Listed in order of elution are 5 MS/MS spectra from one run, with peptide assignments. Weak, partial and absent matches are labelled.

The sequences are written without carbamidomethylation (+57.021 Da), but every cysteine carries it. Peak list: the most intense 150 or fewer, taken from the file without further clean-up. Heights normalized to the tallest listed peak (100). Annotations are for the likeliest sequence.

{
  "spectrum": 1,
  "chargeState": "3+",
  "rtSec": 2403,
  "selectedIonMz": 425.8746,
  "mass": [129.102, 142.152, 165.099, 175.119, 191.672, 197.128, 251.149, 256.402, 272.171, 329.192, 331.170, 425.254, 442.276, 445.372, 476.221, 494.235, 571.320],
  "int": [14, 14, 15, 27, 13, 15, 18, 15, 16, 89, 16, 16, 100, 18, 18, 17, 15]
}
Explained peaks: 175.119: y1 | 272.171: y2 | 329.192: y3 | 165.099: y3++ | 442.276: y4 | 571.320: y5 | 251.149: b2 | 494.235: b5-H3PO4
Peptide call: LHS[+79.9663]SSLELGPR
Posterior probability: 35%
Runners-up: LHSS[+79.9663]SLELGPR (30%); LHSSS[+79.9663]LELGPR (30%)
Protein: Cerebellar degeneration-related protein 2-like (CDR2L, Q86X02)

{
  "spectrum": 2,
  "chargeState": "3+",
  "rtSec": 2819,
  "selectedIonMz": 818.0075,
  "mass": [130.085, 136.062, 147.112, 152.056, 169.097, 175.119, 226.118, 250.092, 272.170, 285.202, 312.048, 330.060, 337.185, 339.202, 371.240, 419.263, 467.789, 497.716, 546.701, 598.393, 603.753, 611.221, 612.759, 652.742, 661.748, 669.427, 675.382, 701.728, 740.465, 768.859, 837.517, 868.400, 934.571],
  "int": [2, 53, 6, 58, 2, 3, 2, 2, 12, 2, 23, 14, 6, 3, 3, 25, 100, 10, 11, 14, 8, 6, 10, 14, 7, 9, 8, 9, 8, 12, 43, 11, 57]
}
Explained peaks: 147.112: y1 | 598.393: y5 | 669.427: y6 | 740.465: y7 | 837.517: y8 | 419.263: y8++ | 934.571: y9 | 467.789: y9++ | 285.202: b2 | 130.085: y1-NH3 | 169.097: int(PA) | 226.118: int(PQ) | 337.185: int(PPAA) | 339.202: int(PQL)
Peptide call: KRES[+79.9663]ESES[+79.9663]DET[+79.9663]PPAAPQLIK
Posterior probability: 25%
Runners-up: KRES[+79.9663]ES[+79.9663]ESDET[+79.9663]PPAAPQLIK (25%); KRESES[+79.9663]ES[+79.9663]DET[+79.9663]PPAAPQLIK (20%); KRES[+79.9663]ES[+79.9663]ES[+79.9663]DETPPAAPQLIK (15%)
Protein: H/ACA ribonucleoprotein complex subunit DKC1 (DKC1, O60832)

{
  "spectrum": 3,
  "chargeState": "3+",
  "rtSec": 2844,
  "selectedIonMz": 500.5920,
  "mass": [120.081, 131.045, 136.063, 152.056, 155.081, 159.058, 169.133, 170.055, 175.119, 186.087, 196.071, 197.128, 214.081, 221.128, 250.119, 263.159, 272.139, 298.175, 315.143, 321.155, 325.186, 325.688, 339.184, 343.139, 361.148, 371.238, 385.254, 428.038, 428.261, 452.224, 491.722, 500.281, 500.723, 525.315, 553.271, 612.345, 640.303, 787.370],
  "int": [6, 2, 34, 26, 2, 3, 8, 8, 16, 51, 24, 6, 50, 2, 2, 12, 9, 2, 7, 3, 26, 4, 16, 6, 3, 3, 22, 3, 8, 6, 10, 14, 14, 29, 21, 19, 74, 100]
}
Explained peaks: 175.119: y1 | 371.238: y3 | 428.261: y4 | 525.315: y5 | 263.159: y5++ | 612.345: y6 | 197.128: b2 | 169.133: a2
Peptide call: PVSVAGS[+79.9663]PLSPGPVR
Posterior probability: 70%
Runners-up: PVS[+79.9663]VAGSPLSPGPVR (20%)
Protein: Insulin receptor substrate 2 (IRS2, Q9Y4H2)

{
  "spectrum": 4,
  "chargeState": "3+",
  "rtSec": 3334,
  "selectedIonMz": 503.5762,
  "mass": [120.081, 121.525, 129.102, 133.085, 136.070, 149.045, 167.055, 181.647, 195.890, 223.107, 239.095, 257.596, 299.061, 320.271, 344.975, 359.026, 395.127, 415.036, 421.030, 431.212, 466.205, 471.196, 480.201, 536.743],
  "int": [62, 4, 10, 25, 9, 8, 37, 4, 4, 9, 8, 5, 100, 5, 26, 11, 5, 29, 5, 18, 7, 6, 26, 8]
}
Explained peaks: 223.107: y2 | 480.201: b9++ | 536.743: b10++ | 431.212: b9-H3PO4++ | 471.196: b9-H2O++ | 120.081: imm F
Peptide call: KS[+79.9663]PSAGDVHILTGF
Posterior probability: 50%
Runners-up: KSPS[+79.9663]AGDVHILTGF (10%)

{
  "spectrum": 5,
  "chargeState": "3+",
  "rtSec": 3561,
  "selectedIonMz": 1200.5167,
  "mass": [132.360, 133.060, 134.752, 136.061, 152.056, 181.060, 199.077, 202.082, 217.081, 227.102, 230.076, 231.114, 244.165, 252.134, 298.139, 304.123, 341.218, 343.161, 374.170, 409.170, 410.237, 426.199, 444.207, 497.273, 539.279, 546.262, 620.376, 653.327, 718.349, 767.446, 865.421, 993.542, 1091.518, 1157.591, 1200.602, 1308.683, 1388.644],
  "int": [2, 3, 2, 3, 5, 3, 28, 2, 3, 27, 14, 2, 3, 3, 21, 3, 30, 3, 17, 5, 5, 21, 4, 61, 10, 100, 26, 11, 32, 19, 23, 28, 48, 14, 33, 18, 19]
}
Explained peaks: 653.327: y5 | 1388.644: y12 | 217.081: b2
Peptide call: TDEDAVLMDGMTESDTASVNEN[+0.9840]GLVT[+79.9663]VADYISR
Posterior probability: 30%

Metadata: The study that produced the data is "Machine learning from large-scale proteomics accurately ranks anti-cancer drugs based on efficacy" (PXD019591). Sample from Homo sapiens. The sample: material: cancer cell line. Digestion enzyme: trypsin. Acquisition was done on Q Exactive Plus.